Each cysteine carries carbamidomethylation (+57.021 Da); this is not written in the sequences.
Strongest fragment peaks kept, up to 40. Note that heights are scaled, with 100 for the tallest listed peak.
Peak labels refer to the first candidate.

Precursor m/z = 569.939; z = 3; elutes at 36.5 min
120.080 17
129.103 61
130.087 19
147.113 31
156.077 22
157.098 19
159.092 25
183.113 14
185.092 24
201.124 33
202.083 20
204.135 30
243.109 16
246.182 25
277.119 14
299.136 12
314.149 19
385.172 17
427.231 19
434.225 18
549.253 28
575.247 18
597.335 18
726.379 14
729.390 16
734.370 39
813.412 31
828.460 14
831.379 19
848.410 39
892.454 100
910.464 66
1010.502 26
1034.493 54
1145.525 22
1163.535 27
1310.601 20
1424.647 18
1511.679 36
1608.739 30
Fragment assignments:
* 129.103 = y1-H2O
* 1034.493 = y9
* 734.370 = y7
* 848.410 = y8
* 1511.679 = y13
* 147.113 = y1
* 204.135 = y2
* 1608.739 = y14
* 549.253 = y5
* 1163.535 = y10
* 159.092 = imm W
* 185.092 = internal-PS
* 1145.525 = y10-H2O
* 1310.601 = y11
* 202.083 = internal-SN
* 130.087 = y1-NH3
* 157.098 = internal-PS-CO
* 831.379 = y8-NH3
* 434.225 = y4
* 1424.647 = y12
* 575.247 = internal-PSNFE
* 120.080 = imm F
* 277.119 = internal-FE
* 299.136 = internal-PSN
Top hit: VPSNFEWNGKDTEGK
Match confidence: 0.99
Mods: none
Molecular formula: C75H110N20O26
Calculated monoisotopic mass: 1706.7900 Da
Bond coverage: 12 of 14
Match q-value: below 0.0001
Measured neutral mass: 1706.795 Da

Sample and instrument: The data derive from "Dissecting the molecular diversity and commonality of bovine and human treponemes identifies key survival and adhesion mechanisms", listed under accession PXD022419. The proteins were cleaved with trypsin. Spectrometer: Q Exactive.